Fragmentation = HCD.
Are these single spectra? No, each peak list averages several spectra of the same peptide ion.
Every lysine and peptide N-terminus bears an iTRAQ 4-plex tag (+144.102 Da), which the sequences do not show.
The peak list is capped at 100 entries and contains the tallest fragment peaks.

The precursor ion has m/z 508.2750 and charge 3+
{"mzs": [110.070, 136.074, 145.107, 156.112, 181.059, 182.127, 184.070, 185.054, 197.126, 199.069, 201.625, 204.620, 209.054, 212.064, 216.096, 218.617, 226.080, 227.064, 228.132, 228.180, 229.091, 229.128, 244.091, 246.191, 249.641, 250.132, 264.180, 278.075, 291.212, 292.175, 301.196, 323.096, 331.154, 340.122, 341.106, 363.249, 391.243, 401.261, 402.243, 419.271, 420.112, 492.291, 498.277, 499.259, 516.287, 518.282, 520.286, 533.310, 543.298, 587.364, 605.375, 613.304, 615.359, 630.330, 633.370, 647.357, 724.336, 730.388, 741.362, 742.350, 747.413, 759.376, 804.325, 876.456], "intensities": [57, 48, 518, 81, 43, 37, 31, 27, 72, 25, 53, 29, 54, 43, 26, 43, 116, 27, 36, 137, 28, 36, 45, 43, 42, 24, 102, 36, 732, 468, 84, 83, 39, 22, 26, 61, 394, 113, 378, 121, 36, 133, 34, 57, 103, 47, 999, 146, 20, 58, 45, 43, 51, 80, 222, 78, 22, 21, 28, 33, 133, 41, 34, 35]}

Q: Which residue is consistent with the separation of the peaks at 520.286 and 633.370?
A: The gap comes to 113.084. The residue that fits is leucine or isoleucine (L/I), residue mass 113.084.

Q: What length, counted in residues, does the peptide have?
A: Its length is 10 residues.

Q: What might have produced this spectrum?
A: FVELNENNQK [almost certain, 99%]

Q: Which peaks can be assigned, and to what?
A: 145.107 = cleaved tag | 201.625 = y2-NH3++ | 216.096 = internal NE-CO | 226.080 = internal NE-H2O | 228.132 = internal LN | 229.091 = internal NN | 244.091 = internal NE | 264.180 = a1 | 291.212 = y1 | 292.175 = b1 | 363.249 = a2 | 391.243 = b2 | 401.261 = y2-H2O | 402.243 = y2-NH3 | 419.271 = y2 | 492.291 = a3 | 516.287 = y3-NH3 | 520.286 = b3 | 533.310 = y3 | 605.375 = a4 | 615.359 = b4-H2O | 630.330 = y4-NH3 | 633.370 = b4 | 647.357 = y4 | 730.388 = b5-NH3 | 747.413 = b5 | 759.376 = y5-NH3 | 876.456 = b6

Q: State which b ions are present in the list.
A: b1, b2, b3, b4, b5 and b6.